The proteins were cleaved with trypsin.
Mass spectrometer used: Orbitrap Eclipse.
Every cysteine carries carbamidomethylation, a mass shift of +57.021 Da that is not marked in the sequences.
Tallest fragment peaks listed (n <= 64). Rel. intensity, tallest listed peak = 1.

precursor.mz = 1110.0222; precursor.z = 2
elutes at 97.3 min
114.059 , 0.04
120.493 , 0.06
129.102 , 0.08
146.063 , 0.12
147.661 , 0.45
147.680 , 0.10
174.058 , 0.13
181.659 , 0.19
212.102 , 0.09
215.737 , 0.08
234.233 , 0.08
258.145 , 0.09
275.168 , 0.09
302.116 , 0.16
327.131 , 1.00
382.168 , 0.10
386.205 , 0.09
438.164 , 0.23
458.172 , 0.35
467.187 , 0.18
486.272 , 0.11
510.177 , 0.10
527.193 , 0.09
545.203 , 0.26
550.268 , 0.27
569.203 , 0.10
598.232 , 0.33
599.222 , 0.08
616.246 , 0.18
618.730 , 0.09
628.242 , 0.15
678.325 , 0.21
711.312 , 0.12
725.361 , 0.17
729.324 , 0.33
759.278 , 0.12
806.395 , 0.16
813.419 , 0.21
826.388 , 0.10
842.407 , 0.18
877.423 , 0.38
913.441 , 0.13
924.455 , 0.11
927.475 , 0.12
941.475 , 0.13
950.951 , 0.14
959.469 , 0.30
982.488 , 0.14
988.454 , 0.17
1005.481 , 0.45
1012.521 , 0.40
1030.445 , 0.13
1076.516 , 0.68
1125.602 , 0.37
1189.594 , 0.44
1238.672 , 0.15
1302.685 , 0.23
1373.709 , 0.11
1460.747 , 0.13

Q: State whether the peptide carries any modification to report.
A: Yes. Present: acetylation on the N-terminus and oxidation on M17.

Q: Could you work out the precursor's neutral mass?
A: 2218.030 Da, from (m/z − 1.00728) × 2.

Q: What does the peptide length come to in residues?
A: Residues: 20.

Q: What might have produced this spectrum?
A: [Acetyl]-MQPGGDMSALLAQAQQM[Oxidation]QQK
Certainty: confident

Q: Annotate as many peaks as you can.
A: 275.17: y2; 550.27: y4; 678.33: y5; 806.40: y6; 877.42: y7; 1005.48: y8; 1076.52: y9; 1189.59: y10; 1302.69: y11; 1373.71: y12; 1460.75: y13; 959.47: y18²⁺; 174.06: b1; 302.12: b2; 628.24: b6; 759.28: b7; 1030.45: b10; 129.10: y1-H2O; 258.15: y2-NH3; 386.21: y3-NH3; 813.42: y7-CH4SO; 941.48: y8-CH4SO; 988.45: y8-NH3; 1012.52: y9-CH4SO; 1125.60: y10-CH4SO; 950.95: y18-NH3²⁺; 146.06: a1; 212.10: internal-PGG; 327.13: internal-PGGD; 458.17: internal-PGGDM; 545.20: internal-PGGDMS